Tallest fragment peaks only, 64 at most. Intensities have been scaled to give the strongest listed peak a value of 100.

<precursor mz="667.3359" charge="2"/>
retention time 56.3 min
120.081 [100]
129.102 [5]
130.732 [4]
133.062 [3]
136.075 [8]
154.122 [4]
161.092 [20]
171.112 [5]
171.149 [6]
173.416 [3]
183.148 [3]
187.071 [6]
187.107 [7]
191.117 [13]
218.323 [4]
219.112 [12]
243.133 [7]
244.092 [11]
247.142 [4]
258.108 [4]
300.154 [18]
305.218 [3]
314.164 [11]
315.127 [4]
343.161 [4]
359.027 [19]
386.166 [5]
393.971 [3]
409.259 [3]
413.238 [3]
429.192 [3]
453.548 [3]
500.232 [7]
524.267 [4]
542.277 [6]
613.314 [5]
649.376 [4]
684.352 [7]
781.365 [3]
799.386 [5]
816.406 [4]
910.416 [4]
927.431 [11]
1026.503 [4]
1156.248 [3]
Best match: LGELEAADQVFAA 0.99
Chemical formula: C59H92N14O21; Calculated mass: 1332.6561 Da; Share of listed intensity explained: 71%; Bond coverage: 10 of 12
Peak assignments: 161.092 = y2, 171.112 = b2, 300.154 = b3, 413.238 = b4, 542.277 = b5, 613.314 = b6, 684.352 = b7, 799.386 = b8, 927.431 = b9, 1026.503 = b10, 524.267 = b5-H2O, 781.365 = b8-H2O, 910.416 = b9-NH3, 187.071 = internal GE, 191.117 = internal FA-CO, 219.112 = internal FA, 243.133 = internal EL, 244.092 = internal DQ, 247.142 = internal VF, 258.108 = internal AAD, 315.127 = internal ADQ, 343.161 = internal DQV, 386.166 = internal AADQ, 429.192 = internal GELE, 120.081 = immonium F

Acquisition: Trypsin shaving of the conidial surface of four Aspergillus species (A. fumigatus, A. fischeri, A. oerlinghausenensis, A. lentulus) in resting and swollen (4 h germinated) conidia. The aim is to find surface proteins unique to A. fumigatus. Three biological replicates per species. Experimental condition: material: conidial surface peptides (trypsin shaving); medium: potato dextrose agar. The peptides come from proteins digested with trypsin. Instrument used: Q Exactive HF.